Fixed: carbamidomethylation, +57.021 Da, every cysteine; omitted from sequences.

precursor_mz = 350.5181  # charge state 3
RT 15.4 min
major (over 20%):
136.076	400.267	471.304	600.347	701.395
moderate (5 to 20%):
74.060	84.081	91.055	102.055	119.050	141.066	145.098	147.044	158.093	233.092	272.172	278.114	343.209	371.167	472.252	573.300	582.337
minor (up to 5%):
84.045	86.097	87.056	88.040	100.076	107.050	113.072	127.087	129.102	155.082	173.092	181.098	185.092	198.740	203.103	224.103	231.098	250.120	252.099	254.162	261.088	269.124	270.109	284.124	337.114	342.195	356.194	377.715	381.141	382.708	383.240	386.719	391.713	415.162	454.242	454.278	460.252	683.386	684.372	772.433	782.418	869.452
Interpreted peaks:
- y1^2+ +K, 74.060
- y3 +PR, 400.267
- y4 +A, 471.304
- y5 +E, 600.347
- y6 +T, 701.395
- y7 +A, 772.433
- y7^2+, 386.719
- b2 +YN, 278.114
- y1-18, 129.102
- y3-17, 383.240
- y4-17, 454.278
- y5-18, 582.337
- y6-18, 683.386
- y6-17, 684.372
- y6-18^2+, 342.195
- y7-18^2+, 377.715
- y8-17, 869.452
- b2-17, 261.088
- a2, 250.120
- int AT-28, 145.098
- int AT-18, 155.082
- int AT, 173.092
- int TE-28, 203.103
- int TE, 231.098
- int PR, 254.162
- int EAPR, 454.242
- imm. E-18, 84.045
- imm. K-17, 84.081
- imm. N, 87.056
- imm. E, 102.055
- imm. Y, 136.076
Rank 1: YNATEAPRK 99%
Modified residues: none; Formula: C45H72N14O15; Monoisotopic mass: 1048.5302 Da; Precursor error: +2.2 ppm; Backbone bonds with an ion: 6 of 8; Protein match: Aldehyde-alcohol dehydrogenase (adhE, A0A0B7H3C5); Location: 748-756

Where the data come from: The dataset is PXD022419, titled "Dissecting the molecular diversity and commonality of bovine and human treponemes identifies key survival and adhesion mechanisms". Recorded for this sample: organism: Treponema phagedenis; material: cell pellet. Proteins were cut into peptides with trypsin. Note that the instrument was Q Exactive.